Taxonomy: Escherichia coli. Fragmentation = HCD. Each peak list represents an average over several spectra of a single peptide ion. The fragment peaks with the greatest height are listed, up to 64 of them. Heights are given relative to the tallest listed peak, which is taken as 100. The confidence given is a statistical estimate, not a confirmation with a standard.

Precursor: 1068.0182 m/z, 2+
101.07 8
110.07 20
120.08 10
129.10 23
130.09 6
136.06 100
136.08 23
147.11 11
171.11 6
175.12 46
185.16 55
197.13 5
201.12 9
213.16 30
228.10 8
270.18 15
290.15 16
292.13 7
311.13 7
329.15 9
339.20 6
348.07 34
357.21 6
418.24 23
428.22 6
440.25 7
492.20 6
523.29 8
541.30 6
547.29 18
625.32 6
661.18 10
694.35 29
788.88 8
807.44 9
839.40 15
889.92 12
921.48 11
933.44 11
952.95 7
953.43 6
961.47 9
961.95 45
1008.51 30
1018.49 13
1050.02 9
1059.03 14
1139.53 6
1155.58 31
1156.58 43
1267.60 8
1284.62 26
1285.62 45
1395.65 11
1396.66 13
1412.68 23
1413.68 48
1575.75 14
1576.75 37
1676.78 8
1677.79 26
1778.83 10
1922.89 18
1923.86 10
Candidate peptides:
1. VIGSTTYQEFSN[+0.9840]IFEKDR [0.98]
Mods: deamidation on N12; Formula: C95H143N23O33; Calculated monoisotopic mass: 2134.0219 Da; Protein: ATP-dependent Clp protease ATP-binding subunit ClpA (clpA, P0ABH9); Protein positions: 318-335; Species: Escherichia coli
Annotated peaks:
  175.12 y1
  290.15 y2
  418.24 y3
  547.29 y4
  694.35 y5
  807.44 y6
  1156.58 y9
  1285.62 y10
  1413.68 y11
  1576.75 y12
  788.88 y12²⁺
  1677.79 y13
  839.40 y13²⁺
  1778.83 y14
  889.92 y14²⁺
  933.44 y15²⁺
  1922.89 y16
  961.95 y16²⁺
  1018.49 y17²⁺
  213.16 b2
  270.18 b3
  357.21 b4
  1139.53 y9-NH3
  1267.60 y10-H2O
  1395.65 y11-H2O
  1396.66 y11-NH3
  952.95 y16-H2O²⁺
  953.43 y16-NH3²⁺
  339.20 b4-H2O
  440.25 b5-H2O
  541.30 b6-H2O
  961.47 b9-H2O
  185.16 a2
  1059.03 precursor-H2O²⁺
  171.11 internal-IG
  292.13 internal-YQ
  101.07 imm. Q
  120.08 imm. F
  136.08 imm. Y